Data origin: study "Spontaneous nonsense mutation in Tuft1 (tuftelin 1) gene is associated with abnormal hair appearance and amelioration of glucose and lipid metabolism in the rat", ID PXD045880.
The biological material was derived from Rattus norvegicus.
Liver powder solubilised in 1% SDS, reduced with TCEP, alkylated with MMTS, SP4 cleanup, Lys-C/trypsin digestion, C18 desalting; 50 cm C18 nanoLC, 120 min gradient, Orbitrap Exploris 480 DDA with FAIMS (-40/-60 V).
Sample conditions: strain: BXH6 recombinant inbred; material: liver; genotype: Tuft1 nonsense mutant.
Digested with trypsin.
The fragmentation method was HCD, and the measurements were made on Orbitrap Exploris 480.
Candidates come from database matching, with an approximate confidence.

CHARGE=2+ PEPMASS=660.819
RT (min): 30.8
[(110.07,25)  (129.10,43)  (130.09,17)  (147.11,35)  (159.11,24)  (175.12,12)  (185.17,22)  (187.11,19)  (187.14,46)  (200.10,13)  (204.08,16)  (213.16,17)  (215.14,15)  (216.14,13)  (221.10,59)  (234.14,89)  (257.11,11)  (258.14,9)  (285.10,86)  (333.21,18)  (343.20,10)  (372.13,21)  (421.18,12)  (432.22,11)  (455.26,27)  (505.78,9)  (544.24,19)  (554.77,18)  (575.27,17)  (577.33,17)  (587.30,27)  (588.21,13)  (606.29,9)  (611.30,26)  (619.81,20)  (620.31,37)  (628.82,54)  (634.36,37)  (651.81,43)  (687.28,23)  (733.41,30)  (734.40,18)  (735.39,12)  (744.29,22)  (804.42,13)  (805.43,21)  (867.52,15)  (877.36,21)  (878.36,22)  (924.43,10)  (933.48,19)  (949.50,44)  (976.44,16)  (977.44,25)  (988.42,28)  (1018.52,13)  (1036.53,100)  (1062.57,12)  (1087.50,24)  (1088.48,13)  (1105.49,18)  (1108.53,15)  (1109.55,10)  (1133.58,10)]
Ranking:
1. M(ox)HSSEVGPFVSK - 99%
Modified residues: oxidation on M1
Protein match: Methylglutaconyl-CoA hydratase, mitochondrial (Auh, F1LU71)
Observed mass: 1319.623 Da
Residues whose order the peaks leave open: S4-E5
Peaks accounted for:
110.07  Imm-H
129.10  y1-H2O
130.09  y1-NH3
147.11  y1
159.11  internal-VS-CO
187.11  internal-VS
216.14  y2-H2O
221.10  b2-CH4SO
234.14  y2
257.11  a2
285.10  b2
333.21  y3
372.13  b3
421.18  b8++
544.24  b10++
577.33  y5
587.30  y11++
588.21  b5
628.82  parent-CH4SO++
634.36  y6
651.81  parent-H2O++
687.28  b6
744.29  b7
924.43  b9-CH4SO
949.50  y9
988.42  b9
1018.52  y10-H2O
1036.53  y10
1087.50  b10